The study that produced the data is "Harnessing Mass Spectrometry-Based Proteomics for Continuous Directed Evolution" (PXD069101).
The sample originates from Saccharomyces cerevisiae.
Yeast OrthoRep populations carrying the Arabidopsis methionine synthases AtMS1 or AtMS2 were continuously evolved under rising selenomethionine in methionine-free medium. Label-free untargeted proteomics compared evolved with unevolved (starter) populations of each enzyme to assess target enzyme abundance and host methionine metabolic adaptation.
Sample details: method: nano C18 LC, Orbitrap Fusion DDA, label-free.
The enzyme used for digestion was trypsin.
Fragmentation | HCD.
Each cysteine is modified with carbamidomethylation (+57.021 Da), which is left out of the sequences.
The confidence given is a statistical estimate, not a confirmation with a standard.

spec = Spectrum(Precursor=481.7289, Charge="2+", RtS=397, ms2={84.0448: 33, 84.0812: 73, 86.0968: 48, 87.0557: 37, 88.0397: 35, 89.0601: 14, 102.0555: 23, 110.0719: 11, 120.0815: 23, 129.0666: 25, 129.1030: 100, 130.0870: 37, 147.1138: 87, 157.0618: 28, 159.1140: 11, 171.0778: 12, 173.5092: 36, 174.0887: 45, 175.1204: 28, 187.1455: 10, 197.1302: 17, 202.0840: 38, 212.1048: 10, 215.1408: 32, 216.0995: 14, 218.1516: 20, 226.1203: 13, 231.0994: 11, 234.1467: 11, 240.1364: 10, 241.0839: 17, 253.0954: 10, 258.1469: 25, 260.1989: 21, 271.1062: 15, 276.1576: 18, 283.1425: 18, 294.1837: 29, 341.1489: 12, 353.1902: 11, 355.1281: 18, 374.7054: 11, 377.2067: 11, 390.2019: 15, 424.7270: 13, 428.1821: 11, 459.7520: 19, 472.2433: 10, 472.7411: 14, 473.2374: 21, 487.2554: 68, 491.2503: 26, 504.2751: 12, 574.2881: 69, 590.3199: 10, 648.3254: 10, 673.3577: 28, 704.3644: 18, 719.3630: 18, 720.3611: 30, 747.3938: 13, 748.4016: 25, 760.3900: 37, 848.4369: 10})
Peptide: EENVNTEK
Confidence: 0.90
Molecular formula: C38H63N11O18
Calculated mass: 961.4353 Da
Precursor error: +8.3 ppm
Matched intensity: 36%
Cleavages seen: 6 of 7
Order taken from the database: none
Peak identities:
| m/z | ion |
|---|---|
| 84.0448 | Imm-E-H2O |
| 84.0812 | Imm-K-NH3 |
| 87.0557 | Imm-N |
| 102.0555 | a1 |
| 129.1030 | y1-H2O |
| 130.0870 | y1-NH3 |
| 147.1138 | y1 |
| 231.0994 | a2 |
| 241.0839 | b2-H2O |
| 258.1469 | y2-H2O |
| 276.1576 | y2 |
| 355.1281 | b3-H2O |
| 377.2067 | y3 |
| 473.2374 | y4-H2O |
| 491.2503 | y4 |
| 590.3199 | y5 |
| 704.3644 | y6 |